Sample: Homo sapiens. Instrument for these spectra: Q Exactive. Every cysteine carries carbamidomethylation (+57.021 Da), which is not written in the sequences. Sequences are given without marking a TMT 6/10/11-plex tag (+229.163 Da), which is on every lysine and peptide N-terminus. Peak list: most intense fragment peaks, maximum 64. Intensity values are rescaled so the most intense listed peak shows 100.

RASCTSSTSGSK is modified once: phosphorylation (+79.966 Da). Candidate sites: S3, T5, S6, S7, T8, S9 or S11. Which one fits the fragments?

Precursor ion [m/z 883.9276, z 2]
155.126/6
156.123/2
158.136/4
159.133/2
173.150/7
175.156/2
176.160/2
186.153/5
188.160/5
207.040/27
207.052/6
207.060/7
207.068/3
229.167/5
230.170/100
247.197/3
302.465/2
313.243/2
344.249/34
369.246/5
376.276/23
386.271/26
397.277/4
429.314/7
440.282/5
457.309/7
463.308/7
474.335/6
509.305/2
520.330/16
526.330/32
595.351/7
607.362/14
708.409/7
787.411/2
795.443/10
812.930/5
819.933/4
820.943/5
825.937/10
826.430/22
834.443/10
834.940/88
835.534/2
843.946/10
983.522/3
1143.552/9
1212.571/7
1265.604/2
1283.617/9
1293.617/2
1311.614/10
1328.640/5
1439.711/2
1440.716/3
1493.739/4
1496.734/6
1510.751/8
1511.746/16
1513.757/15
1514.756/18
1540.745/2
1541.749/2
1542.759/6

The signal assigned to y8 at 983.522 and y9 at 1143.552 is compatible with S3 and not with T5. The ions y8 at 983.522 and y9 at 1143.552 fit S3 and not S6. Checked against y6 at 795.443, y8 at 983.522 and y9 at 1143.552: S3 fits, no fit for S7. The answer is S3, corresponding to RAS[Phospho]CTSSTSGSK.

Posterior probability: 95%
Explained peaks: 230.17 whole tag; 834.94 p-H3PO4^2; 526.33 b3-H3PO4; 386.27 b1; 376.28 y1; 520.33 y3; 607.36 y4; 795.44 y6; 1283.62 y11-H3PO4; 1143.55 y9; 457.31 b2; 429.31 a2; 463.31 y2; 708.41 y5; 1212.57 y10-H3PO4; 440.28 b2-NH3; 983.52 y8; 787.41 b5-H3PO4; 1293.62 b11-H3PO4